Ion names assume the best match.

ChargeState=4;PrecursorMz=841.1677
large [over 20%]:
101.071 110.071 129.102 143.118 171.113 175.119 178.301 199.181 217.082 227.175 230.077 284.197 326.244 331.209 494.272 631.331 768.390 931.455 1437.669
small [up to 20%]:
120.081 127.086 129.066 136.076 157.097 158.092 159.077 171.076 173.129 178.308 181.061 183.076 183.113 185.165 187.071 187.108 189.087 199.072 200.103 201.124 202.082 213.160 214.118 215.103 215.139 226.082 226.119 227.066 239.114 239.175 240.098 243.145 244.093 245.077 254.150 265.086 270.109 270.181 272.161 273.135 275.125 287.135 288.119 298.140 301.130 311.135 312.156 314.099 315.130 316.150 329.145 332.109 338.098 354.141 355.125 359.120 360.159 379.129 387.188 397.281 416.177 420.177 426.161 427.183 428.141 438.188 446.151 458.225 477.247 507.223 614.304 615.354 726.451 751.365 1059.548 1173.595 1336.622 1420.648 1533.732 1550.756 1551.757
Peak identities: y1 = 175.119 | y3 = 331.209 | y4 = 494.272 | y5 = 631.331 | y6 = 768.390 | y7 = 931.455 | y8 = 1059.548 | y9 = 1173.595 | y10 = 1336.622 | y11 = 1437.669 | y12 = 1550.756 | b2 = 227.175 | b3 = 326.244 | b4 = 397.281 | y1-17 = 158.092 | y4-17 = 477.247 | y5-17 = 614.304 | y6-17 = 751.365 | y11-17 = 1420.648 | y12-17 = 1533.732 | a2 = 199.181 | GV-28 internal = 129.102 | VA-28 internal = 143.118 | GV internal = 157.097 | DA-28 internal = 159.077 | VA internal = 171.113 | VT-28 internal = 173.129 | VT-18 internal = 183.113 | LV-28 internal = 185.165 | DA internal = 187.071 | DV-28 internal = 187.108 | TD-28 internal = 189.087 | TD-18 internal = 199.072 | AQ internal = 200.103 | VT internal = 201.124 | ND-28 internal = 202.082 | LV internal = 213.160 | VN internal = 214.118 | DV internal = 215.103 | IT internal = 215.139 | TD internal = 217.082 | DE-18 internal = 227.066 | ND internal = 230.077 | NK internal = 243.145 | QD internal = 244.093 | DE internal = 245.077 | AVT-18 internal = 254.150 | TM[+31.9898] internal = 265.086 | TDA-18 internal = 270.109 | VAV internal = 270.181 | AVT internal = 272.161 | YH-28 internal = 273.135 | HH internal = 275.125 | LVA internal = 284.197 | TDA internal = 288.119 | VTD-18 internal = 298.140 | YH internal = 301.130 | DES-18 internal = 314.099 | DAQ internal = 315.130 | VTD internal = 316.150 | DVN internal = 329.145 | DES internal = 332.109 | NDE internal = 359.120 | TM[+31.9898]N internal = 379.129 | AVTD internal = 387.188 | TDAQ internal = 416.177 | YHH internal = 438.188 | NDES internal = 446.151 | TM[+31.9898]NK internal = 507.223 | imm. Q = 101.071 | imm. H = 110.071 | imm. Y = 136.076 | y12 iso1 = 1551.757
Match: LLVAVTDAQQDVNDESIITM[+31.9898]NKYHHYGVR, 90%
Molecular formula: C145H229N41O49S | Theoretical neutral mass: 3360.6409 Da | Precursor mass error: +0.2 ppm | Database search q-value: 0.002

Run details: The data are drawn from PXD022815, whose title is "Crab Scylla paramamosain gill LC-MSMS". This sample is of Scylla paramamosain origin. Enzyme: trypsin. Fragmentation by HCD; spectra measured on Orbitrap Fusion Lumos.